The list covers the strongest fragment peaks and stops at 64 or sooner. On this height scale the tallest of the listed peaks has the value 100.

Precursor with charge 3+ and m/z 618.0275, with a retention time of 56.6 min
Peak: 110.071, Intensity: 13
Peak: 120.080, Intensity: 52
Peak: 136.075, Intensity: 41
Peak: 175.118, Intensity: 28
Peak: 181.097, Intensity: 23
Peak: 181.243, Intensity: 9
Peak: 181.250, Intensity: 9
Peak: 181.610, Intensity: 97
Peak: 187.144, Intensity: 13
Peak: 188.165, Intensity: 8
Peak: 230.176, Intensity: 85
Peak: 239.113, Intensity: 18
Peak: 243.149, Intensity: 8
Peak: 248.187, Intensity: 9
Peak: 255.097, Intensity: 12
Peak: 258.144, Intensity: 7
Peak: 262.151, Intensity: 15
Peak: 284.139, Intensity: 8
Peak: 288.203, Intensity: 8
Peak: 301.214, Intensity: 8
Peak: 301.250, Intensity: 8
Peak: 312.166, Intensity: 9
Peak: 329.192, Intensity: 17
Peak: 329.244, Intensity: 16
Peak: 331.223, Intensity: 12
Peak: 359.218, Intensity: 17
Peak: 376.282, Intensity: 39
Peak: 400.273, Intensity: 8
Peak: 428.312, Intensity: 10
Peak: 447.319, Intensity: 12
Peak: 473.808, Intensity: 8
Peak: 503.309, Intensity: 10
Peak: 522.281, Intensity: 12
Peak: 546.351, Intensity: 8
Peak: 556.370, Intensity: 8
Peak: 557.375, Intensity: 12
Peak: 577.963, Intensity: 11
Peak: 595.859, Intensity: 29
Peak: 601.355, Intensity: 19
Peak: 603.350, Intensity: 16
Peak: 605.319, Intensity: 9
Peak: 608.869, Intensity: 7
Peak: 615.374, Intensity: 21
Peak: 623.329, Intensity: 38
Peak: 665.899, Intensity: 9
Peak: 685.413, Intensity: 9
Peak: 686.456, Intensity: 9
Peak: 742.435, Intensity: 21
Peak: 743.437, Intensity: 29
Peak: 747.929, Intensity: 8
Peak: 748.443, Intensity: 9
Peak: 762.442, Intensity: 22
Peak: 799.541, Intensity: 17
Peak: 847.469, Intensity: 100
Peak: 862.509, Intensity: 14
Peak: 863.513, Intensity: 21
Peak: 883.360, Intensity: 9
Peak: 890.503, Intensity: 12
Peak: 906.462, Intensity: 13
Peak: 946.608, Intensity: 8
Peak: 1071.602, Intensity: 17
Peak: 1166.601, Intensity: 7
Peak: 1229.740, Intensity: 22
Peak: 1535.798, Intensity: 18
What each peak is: {"175.118": "y1 +R", "329.192": "y3 +PG", "686.456": "y4 +K[TMT6plex]", "799.541": "y5 +I", "400.273": "y5^2+", "946.608": "y6 +F", "473.808": "y6^2+", "1229.740": "y8 +PW", "615.374": "y8^2+", "665.899": "y9^2+ +T", "359.218": "b1 +[TMT6plex]-E", "522.281": "b2 +Y", "623.329": "b3 +T", "906.462": "b5 +PW", "1166.601": "b7 +FI", "762.442": "b8^2+ +K[TMT6plex]", "312.166": "y3-NH3", "605.319": "b3-H2O", "331.223": "a1", "120.080": "imm. F", "136.075": "imm. Y"}
What it could be:
1. [TMT6plex]-EYTPWFIK[TMT6plex]PGR	99%
Modified residues: a TMT 6/10/11-plex tag on the N-terminus and a TMT 6/10/11-plex tag on K8 | Error: +8.5 ppm | Intensity explained: 31% | Bonds covered: 8 of 10 | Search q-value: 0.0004 | Protein match: Alpha-galactosidase (melA, P06720) | Residues: 271-281 | Neutral mass: 1851.061 Da | Order not shown by the fragments: P4-W5, P9-G10

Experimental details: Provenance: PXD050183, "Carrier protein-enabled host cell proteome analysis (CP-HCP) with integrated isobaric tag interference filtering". The biological source of the sample is Escherichia coli. The sample: strain: DH5-alpha; material: cell lysate digest; medium: LB broth. Peptides were generated by digestion with trypsin. Recorded with HCD fragmentation (instrument: Orbitrap Fusion).